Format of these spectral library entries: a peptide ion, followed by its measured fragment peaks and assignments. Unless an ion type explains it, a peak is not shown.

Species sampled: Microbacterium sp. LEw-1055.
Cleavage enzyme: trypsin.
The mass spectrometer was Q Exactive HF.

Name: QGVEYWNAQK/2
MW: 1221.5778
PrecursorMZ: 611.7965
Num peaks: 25
101.071 70 a1
102.055 83 E immonium
129.102 100 y1-H2O
130.086 62 y1-NH3
136.076 52 Y immonium
147.112 75 y1
159.092 64 W immonium
168.077 96 b2-H2O
169.061 29 b2-NH3
186.088 62 b2
229.119 29 int(VE)
257.161 27 a3
258.145 78 y2-NH3
268.131 51 b3-NH3
275.169 16 y2
285.155 27 b3
301.128 23 int(WN)
346.207 48 y3
350.150 17 int(YW)
396.188 16 b4-H2O
460.250 62 y4
629.299 14 y5-NH3
646.326 53 y5
809.393 27 y6
859.370 24 b7-H2O
How sure: near certain

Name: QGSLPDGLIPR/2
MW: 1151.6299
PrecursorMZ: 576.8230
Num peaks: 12
84.045 13 Q-NH3 immonium
86.097 100 L/I immonium
101.072 10 a1
168.076 22 b2-H2O
175.119 11 y1
186.087 15 b2
255.109 13 b3-H2O
256.091 9 b3-NH3
272.171 33 y2
273.119 10 b3
555.359 37 y5
767.441 53 y7
How sure: near certain

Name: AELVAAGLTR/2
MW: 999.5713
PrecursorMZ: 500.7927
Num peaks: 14
72.081 57 V immonium
86.097 100 L/I immonium
102.055 25 E immonium
173.092 52 a2
175.119 39 y1
185.165 32 int(LV-CO)
201.087 98 b2
213.160 10 int(LV)
259.140 7 y2-NH3
314.170 28 b3
446.270 21 y4
517.308 24 y5
588.346 55 y6
687.415 26 y7
How sure: near certain

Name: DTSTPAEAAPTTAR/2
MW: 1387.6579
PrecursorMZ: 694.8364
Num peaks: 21
141.102 28 int(PA-CO)
143.081 11 int(AA)
169.097 38 int(PA)
175.119 22 y1
189.087 37 a2
199.071 19 b2-H2O
201.086 5 int(AE)
217.082 39 b2
246.154 4 y2
286.104 29 b3-H2O
298.140 22 int(PAE)
369.179 6 int(PAEA)
387.149 15 b4-H2O
440.213 4 int(PAEAA)
528.276 6 y5-NH3
545.305 53 y5
616.338 31 y6
687.380 38 y7
816.417 34 y8
887.455 26 y9
984.511 100 y10
How sure: near certain

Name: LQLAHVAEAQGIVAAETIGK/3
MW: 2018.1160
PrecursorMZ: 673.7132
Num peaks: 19
143.118 65 int(VA-CO)
171.113 62 int(VA)
201.086 19 int(AE)
204.135 100 y2
225.123 21 b2-NH3
242.151 79 b2
302.134 18 int(AET)
317.219 28 y3
322.185 22 int(LAH)
373.172 23 int(AAET)
418.266 32 y4
563.326 30 b5
618.348 32 y6
662.394 61 b6
689.381 86 y7
788.448 98 y8
862.476 26 b8
933.510 17 b9
1118.585 61 b11
How sure: near certain